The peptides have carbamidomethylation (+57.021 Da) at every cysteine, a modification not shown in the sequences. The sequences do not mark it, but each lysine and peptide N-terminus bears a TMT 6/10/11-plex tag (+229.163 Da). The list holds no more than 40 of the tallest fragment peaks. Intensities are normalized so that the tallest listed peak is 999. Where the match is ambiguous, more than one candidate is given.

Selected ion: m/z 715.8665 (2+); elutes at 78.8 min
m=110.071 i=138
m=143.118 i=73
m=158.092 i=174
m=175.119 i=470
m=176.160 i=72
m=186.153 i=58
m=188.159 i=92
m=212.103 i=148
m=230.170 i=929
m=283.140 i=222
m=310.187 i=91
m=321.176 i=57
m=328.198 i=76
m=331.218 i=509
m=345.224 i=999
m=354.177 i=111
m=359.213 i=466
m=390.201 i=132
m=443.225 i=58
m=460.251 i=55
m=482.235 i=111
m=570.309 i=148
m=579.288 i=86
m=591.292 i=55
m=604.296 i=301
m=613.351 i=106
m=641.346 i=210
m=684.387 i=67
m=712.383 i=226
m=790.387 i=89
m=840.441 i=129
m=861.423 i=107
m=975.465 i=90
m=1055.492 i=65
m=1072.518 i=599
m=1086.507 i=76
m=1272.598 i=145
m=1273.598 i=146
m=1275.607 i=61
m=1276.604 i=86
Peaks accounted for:
* 175.119 = y1 +R
* 345.224 = y3 +GL
* 460.251 = y4 +D
* 591.292 = y5 +M
* 790.387 = y7 +AQ
* 861.423 = y8 +A
* 975.465 = y9 +N
* 1072.518 = y10 +P
* 359.213 = b1 +E
* 570.309 = b3 +PN
* 641.346 = b4 +A
* 712.383 = b5 +A
* 840.441 = b6 +Q
* 1086.507 = b8 +MD
* 158.092 = y1-17
* 328.198 = y3-17
* 443.225 = y4-17
* 1055.492 = y10-17
* 331.218 = a1
* 613.351 = a4
* 684.387 = a5
* 212.103 = int PN
* 283.140 = int PNA
* 354.177 = int PNAA
* 482.235 = int PNAAQ
* 230.170 = tag ion
First choice: EPNAAQMDGLR (confidence 99%)
Matched intensity: 80%
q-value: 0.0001
Source protein: Synaptopodin-2 (SYNPO2, A0A4X1V8J5)
Location: 518-528
Taxon: Sus scrofa

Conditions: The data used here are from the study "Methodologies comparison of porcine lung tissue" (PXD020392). Material from Sus scrofa domesticus was analysed. Experimental condition: material: lung tissue; tmt mix: control and hydrogen sulfide inhalation lung samples; fraction: fraction 4. The peptides come from proteins digested with trypsin. Precursors were fragmented using HCD; instrument: Orbitrap Fusion Lumos.